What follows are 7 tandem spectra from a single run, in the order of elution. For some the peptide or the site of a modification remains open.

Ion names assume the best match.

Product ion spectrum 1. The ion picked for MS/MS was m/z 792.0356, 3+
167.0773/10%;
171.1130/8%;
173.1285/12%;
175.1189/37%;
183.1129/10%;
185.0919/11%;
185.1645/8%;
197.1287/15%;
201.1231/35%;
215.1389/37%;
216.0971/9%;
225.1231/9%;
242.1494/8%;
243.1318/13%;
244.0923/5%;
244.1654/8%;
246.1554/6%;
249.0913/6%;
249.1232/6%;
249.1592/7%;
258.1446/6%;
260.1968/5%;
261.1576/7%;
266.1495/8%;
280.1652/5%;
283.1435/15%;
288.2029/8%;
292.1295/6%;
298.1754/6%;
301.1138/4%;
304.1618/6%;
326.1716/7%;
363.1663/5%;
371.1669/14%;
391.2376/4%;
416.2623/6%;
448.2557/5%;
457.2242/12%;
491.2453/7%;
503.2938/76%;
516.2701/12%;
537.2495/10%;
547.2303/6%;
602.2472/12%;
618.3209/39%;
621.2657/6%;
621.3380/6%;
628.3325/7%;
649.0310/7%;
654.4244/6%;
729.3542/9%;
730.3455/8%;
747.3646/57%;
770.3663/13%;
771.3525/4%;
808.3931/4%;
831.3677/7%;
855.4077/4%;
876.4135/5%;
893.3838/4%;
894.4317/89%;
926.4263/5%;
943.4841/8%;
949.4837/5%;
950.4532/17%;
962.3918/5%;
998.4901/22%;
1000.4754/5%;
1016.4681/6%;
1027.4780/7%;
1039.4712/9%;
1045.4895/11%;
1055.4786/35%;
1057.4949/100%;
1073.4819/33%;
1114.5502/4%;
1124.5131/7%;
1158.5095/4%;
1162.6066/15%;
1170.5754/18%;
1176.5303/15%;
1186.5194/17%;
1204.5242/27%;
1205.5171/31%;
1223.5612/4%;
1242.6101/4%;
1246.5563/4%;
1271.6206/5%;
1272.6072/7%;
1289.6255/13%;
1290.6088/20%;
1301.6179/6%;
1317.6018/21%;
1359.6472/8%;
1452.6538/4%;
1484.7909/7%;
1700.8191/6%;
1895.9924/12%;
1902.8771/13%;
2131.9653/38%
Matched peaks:
y_1 +R 175.1189
y_2 +A 246.1554
y_4 +GI 416.2623
y_5 +S 503.2938
y_6 +D 618.3209
y_7 +E 747.3646
y_8 +F 894.4317
y_9 +Y 1057.4949
y_10 +I 1170.5754
y_11 +M 1301.6179
y_14 +RNE 1700.8191
y_16 +SD 1902.8771
y_18 +TQ 2131.9653
b_2 +EL 243.1318
b_9 1073.4819
b_9 2+ 537.2495
b_10 +M 1204.5242
b_11 +I 1317.6018
y_7-H2O 729.3542
y_7-NH3 730.3455
y_8-H2O 876.4135
y_9-H2O 1039.4712
b_2-H2O 225.1231
b_3-H2O 326.1716
b_8-H2O 926.4263
b_9-H2O 1055.4786
b_10-H2O 1186.5194
a_2 215.1389
a_9 1045.4895
a_10 1176.5303
internal GI 171.1130
internal QS 216.0971
internal GIA 242.1494
internal NE 244.0923
internal SGI 258.1446
b_10 isotope 1205.5171
Best match: ELTQSDRNEMIYFEDSGIAR
Certainty: 0.99
Bonds covered: 13 of 19
Order not shown by the fragments: E1-L2, T3-Q4, S5-D6, R7-E9, G17-I18

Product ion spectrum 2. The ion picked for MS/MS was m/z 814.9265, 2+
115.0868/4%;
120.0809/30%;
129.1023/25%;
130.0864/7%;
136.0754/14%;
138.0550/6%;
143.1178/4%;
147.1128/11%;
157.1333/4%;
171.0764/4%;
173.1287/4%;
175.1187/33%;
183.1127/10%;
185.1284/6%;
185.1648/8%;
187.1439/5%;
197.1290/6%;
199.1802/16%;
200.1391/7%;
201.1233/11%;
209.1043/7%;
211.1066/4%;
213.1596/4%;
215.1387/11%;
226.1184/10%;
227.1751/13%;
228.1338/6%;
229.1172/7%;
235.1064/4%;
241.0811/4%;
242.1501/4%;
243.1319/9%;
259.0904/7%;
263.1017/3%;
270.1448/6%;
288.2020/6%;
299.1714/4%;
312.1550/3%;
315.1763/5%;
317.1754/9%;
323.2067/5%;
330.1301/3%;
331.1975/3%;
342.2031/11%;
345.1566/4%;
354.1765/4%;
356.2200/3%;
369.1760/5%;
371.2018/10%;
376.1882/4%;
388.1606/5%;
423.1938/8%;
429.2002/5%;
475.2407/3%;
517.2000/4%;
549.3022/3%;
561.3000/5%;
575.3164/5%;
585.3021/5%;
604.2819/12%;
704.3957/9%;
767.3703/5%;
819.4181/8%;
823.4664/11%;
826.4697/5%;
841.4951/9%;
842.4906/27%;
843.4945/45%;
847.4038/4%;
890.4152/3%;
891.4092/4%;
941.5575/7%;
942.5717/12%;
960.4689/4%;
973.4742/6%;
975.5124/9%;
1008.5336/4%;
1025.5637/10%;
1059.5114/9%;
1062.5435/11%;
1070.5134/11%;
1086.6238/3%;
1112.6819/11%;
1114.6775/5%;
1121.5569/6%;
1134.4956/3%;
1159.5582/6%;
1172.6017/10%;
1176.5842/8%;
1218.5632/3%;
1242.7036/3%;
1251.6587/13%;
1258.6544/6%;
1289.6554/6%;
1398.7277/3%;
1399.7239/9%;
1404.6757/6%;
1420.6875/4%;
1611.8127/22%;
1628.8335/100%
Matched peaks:
y_1 +R 175.1187
y_3 +NW 475.2407
y_4 +E 604.2819
y_10 1258.6544
b_3 +RVD 371.2018
b_9 1025.5637
b_3-NH3 354.1765
b_9-NH3 1008.5336
precursor 1628.8335
Best match: RVDLLLEADENWR
Certainty: 0.90
Bonds covered: 4 of 12
From protein: serine--tRNA ligase (G4VIZ9)
Order not shown by the fragments: R1-D3, L4-D9, N11-W12

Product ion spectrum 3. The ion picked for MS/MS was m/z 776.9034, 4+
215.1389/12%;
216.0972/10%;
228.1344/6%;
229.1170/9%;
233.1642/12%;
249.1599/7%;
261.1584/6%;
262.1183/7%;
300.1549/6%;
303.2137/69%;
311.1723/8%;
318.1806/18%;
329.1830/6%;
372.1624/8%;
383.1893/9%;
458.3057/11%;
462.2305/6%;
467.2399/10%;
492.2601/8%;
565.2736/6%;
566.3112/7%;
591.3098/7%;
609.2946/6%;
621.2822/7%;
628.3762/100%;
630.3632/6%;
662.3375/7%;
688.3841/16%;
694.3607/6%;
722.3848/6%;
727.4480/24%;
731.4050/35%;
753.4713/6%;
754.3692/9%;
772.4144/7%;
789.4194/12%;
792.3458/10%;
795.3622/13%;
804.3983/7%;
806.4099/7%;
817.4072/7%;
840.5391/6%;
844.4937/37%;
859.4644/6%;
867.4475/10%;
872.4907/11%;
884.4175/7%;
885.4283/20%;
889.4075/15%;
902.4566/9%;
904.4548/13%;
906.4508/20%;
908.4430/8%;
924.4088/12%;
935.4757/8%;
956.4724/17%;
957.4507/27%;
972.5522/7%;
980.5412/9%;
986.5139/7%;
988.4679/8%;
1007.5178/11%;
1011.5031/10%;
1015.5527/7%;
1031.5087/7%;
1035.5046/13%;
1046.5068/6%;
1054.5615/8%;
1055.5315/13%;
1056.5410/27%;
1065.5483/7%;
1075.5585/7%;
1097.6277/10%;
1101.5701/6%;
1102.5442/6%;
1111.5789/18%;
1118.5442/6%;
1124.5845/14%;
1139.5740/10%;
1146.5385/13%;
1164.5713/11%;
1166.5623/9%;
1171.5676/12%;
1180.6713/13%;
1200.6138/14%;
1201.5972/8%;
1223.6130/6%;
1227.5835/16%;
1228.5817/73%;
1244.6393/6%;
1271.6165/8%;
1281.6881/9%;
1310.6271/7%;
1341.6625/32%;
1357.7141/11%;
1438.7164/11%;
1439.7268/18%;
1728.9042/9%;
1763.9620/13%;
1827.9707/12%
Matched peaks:
y_2 +KR 303.2137
y_5 +PID 628.3762
y_6 +V 727.4480
y_7 +I 840.5391
y_9 +EQ 1097.6277
y_14 1728.9042
y_15 +V 1827.9707
b_2 +IT 215.1389
b_3 +N 329.1830
b_7 792.3458
y_10-CH4SO 1180.6713
y_18-NH3 2+ 1056.5410
b_3-H2O 311.1723
internal DLA 300.1549
Best match: ITNFNSDLADSVVYAHLM(ox)EQIVPIDKR
Certainty: 0.90
Bonds covered: 10 of 26
Order not shown by the fragments: I1-T2, F4-D7, L8-V12, Y14-M18, E19-Q20, P23-D25, K26-R27

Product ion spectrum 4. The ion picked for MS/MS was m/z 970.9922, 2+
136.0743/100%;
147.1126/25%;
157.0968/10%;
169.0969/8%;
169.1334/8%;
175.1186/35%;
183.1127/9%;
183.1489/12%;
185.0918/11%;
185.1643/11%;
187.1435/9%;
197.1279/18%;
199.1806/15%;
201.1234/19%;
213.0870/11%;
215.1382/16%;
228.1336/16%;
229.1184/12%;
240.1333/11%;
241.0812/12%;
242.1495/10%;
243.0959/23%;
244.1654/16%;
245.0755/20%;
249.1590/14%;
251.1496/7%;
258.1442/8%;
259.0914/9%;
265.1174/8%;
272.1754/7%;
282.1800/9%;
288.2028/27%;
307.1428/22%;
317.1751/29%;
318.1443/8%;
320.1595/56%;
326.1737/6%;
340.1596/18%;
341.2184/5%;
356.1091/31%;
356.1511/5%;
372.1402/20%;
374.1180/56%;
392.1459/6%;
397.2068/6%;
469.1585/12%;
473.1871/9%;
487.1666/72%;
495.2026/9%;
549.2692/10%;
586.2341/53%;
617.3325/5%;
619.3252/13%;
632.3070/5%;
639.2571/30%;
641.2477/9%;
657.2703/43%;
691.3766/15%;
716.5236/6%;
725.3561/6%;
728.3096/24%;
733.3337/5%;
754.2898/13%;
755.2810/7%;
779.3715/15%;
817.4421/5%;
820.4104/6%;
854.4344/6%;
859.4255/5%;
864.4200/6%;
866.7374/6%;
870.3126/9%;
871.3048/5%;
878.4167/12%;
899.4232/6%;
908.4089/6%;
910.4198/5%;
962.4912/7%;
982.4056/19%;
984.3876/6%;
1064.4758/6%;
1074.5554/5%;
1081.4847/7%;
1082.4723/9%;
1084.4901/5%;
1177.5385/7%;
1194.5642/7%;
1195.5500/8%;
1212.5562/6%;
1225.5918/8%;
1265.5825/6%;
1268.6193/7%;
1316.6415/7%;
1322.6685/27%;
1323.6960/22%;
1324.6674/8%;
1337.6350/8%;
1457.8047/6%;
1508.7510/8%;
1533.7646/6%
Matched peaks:
y_1 +K 147.1126
y_6 691.3766
y_7 +Y 854.4344
y_12 1322.6685
y_13 +W 1508.7510
b_2 +GV 157.0968
b_3 +Y 320.1595
b_5 +IW 619.3252
precursor-NH3 2+ 962.4912
Imm-Y 136.0743
Best match: GVYIWPSGNIYSGTWLK
Certainty: 0.90
Bonds covered: 7 of 16
From protein: Putative junctophilin (G4VRF7)
Order not shown by the fragments: G1-V2, P6-I10, S12-L16

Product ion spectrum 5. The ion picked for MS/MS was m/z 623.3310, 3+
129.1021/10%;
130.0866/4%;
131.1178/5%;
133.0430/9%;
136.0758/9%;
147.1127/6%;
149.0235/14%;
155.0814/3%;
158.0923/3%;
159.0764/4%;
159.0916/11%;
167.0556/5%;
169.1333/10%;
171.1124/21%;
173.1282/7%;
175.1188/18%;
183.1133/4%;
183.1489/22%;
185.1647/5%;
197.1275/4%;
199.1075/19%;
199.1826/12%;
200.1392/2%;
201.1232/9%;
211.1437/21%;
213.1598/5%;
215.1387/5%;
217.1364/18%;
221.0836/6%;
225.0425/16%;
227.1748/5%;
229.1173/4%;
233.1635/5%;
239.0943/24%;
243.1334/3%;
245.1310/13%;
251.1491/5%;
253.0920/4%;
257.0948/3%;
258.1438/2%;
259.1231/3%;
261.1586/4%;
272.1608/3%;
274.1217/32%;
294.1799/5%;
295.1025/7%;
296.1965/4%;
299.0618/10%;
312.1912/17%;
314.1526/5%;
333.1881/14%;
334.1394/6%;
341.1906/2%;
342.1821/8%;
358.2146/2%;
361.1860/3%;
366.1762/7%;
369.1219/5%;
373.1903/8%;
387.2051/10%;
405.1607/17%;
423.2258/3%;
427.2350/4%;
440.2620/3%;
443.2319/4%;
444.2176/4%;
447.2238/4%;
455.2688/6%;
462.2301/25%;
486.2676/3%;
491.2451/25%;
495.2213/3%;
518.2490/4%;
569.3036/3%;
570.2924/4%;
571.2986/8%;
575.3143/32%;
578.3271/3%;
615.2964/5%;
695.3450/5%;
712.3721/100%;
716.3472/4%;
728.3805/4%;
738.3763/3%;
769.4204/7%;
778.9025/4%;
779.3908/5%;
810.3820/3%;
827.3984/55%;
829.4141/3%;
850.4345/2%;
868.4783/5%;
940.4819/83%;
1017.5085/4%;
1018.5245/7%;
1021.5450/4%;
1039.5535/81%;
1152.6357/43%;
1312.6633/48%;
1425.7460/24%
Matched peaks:
y_1 +R 175.1188
y_3 +SA 333.1881
y_4 +E 462.2301
y_5 +L 575.3143
y_6 +H 712.3721
y_7 +D 827.3984
y_8 +L 940.4819
y_9 +V 1039.5535
y_10 +I 1152.6357
y_11 +C(cam) 1312.6633
y_12 +L 1425.7460
y_13 2+ +M 778.9025
b_2 +TP 199.1075
b_3 +L 312.1912
b_4 +M 443.2319
b_6 +LC(cam) 716.3472
y_1-NH3 158.0923
y_4-H2O 444.2176
y_6-NH3 695.3450
y_9-H2O 1021.5450
b_3-H2O 294.1799
a_2 171.1124
internal SA 159.0764
internal PL-CO 183.1489
internal IV-CO 185.1647
internal LD-CO 201.1232
internal PL 211.1437
internal IV 213.1598
internal LE-CO 215.1387
internal LM-CO 217.1364
internal LD 229.1173
internal LE 243.1334
internal LM 245.1310
internal HL 251.1491
internal DH 253.0920
internal LC(cam) 274.1217
internal PLM 342.1821
internal LML 358.2146
internal LDH 366.1762
internal C(cam)IV 373.1903
internal LC(cam)I 387.2051
internal MLC(cam) 405.1607
internal PLML 455.2688
internal DHLE 495.2213
internal LMLC(cam) 518.2490
internal PLMLC(cam) 615.2964
internal PLMLC(cam)I 728.3805
Imm-C(cam) 133.0430
Best match: TPLMLC(cam)IVLDHLESAR
Certainty: 0.99
Bonds covered: 13 of 15
From protein: ANK_REP_REGION domain-containing protein (A0A3Q0KJ74)
Order not shown by the fragments: T1-P2, S14-A15

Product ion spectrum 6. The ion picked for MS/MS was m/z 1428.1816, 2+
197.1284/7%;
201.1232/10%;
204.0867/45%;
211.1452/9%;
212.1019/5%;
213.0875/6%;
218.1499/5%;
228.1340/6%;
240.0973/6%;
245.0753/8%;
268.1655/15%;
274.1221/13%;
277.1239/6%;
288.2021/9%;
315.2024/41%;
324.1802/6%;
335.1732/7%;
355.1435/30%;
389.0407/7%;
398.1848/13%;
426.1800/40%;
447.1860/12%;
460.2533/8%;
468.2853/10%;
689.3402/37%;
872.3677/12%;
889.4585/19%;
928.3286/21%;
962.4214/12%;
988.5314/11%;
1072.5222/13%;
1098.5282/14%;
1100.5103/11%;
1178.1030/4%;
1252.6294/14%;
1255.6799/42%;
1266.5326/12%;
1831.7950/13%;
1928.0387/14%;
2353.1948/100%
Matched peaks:
y_2 +AK 218.1499
y_3 +P 315.2024
y_7 689.3402
y_9 +TV 889.4585
y_10 +V 988.5314
y_13 +PVA 1255.6799
y_19 1928.0387
y_23 2353.1948
b_2 +DE 245.0753
b_8 928.3286
y_2-NH3 201.1232
internal PV 197.1284
internal LP 211.1452
internal PVA 268.1655
internal PPC(cam) 355.1435
internal PPC(cam)A 426.1800
internal PSFD 447.1860
Best match: DEEEPPC(cam)APSFDILPVAVTVTEGSPAK
Certainty: 0.90
Bonds covered: 9 of 26
Order not shown by the fragments: D1-E2, P5-A8, P9-L14, P15-A17, T19-V20, T21-S24, A26-K27

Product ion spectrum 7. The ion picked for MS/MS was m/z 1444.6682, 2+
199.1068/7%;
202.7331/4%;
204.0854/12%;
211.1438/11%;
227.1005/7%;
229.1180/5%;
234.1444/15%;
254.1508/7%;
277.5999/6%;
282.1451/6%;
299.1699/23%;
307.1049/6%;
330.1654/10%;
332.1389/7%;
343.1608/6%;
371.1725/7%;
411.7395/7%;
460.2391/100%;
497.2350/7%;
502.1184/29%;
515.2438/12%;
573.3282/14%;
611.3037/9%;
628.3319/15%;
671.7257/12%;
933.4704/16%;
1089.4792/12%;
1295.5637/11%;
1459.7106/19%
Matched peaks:
y_2 +SK 234.1444
y_4 +PE 460.2391
y_5 +L 573.3282
y_23 2+ 1295.5637
b_3 +NAL 299.1699
b_5 +TD 515.2438
b_6 +L 628.3319
b_3-NH3 282.1451
b_5-H2O 497.2350
b_6-NH3 611.3037
internal PE-CO 199.1068
internal LP 211.1438
internal PE 227.1005
internal DL 229.1180
internal LTD 330.1654
internal NDI 343.1608
Best match: NALTDLIQGYSGDM(ox)ENDIFSDLPESK
Certainty: 0.60

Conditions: The sample was sourced from Schistosoma mansoni. Conditions of this sample: material: male posterior third (back end); time: adult, 45 days after mouse infection; sex: male. Cleavage enzyme: trypsin.